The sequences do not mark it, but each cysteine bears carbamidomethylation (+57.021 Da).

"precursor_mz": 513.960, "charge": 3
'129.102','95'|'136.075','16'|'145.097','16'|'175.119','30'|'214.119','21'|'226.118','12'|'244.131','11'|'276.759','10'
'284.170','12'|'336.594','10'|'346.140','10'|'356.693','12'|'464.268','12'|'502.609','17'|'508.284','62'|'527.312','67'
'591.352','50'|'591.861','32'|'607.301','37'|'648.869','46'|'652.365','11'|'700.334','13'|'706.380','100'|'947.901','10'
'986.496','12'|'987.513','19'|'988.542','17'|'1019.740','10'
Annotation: y1+ +R at 175.119 | y9++ at 527.312 | y10++ +K at 591.352 | y11++ +D at 648.869 | y12++ +D at 706.380 | b2+ +KD at 244.131 | b2-H2O+ at 226.118 | parent-NH3+++ at 508.284
Candidates:
* KDDKPVAEVINRR (highly likely)
Share of listed intensity explained: 49%
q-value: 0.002
Protein: LIM zinc-binding domain-containing protein (tag-273, A0A061AD47)
Residues: 624-636
Measured neutral mass: 1538.858 Da
Order not fixed by the main ion series: P5-R12

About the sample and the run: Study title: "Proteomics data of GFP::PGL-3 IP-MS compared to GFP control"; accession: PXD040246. Material from Caenorhabditis elegans was analysed. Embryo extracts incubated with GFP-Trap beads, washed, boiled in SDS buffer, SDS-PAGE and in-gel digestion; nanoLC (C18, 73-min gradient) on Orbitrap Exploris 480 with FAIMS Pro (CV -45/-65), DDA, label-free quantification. Sample details: material: embryos; treatment: heat stress (26 °C); extract: GFP-Trap immunoprecipitation. The digesting enzyme was trypsin. MS2 spectra: HCD, acquired on Orbitrap Exploris 480.